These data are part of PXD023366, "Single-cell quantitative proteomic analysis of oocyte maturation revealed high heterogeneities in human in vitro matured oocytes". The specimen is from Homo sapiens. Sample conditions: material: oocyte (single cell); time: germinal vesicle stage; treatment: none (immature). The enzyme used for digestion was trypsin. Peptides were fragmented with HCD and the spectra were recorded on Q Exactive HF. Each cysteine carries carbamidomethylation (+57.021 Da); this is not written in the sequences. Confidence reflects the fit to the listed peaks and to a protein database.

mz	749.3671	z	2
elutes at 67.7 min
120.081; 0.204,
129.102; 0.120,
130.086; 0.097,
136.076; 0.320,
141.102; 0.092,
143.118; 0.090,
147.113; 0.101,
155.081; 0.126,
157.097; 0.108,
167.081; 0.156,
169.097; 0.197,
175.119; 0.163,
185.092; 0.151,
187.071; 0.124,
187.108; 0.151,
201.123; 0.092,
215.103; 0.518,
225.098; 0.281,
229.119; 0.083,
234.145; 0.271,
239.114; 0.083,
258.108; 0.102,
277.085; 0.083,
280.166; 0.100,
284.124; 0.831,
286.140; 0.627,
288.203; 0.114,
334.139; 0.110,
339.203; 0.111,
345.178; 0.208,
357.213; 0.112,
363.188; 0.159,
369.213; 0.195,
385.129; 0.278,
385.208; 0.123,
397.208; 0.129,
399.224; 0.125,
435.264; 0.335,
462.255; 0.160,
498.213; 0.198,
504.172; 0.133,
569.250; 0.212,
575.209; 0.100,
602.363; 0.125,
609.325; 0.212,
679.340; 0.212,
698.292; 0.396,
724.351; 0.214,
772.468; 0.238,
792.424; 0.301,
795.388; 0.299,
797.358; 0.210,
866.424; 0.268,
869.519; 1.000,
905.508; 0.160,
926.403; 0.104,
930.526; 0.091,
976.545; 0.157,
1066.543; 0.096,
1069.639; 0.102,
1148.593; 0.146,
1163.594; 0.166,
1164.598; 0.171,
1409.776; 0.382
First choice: EGYGDALLFDELR
Conf.: 99%
Calculated mass: 1496.7147 Da
Backbone bonds with an ion: 8 of 12
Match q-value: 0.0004
Source protein: Inactive protein-arginine deiminase type-6 (PADI6, Q6TGC4)
Residues: 520-532
Observed mass: 1496.720 Da
Peak labels:
mz,ion
120.081,Imm-F
136.076,Imm-Y
175.119,y1
187.071,b2
288.203,y2
504.172,b5-18
575.209,b6-18
679.340,y5
792.424,y6
905.508,y7
976.545,y8
1148.593,y10
Probably mixed in: VDAVLVTHPGADSLPGLNSLLR/3 at m/z 748.75, with b2 215.103, b3 286.140, b4 385.208, y5 602.363, y7 772.468, y8 869.519, y10 1069.639, y14 1409.776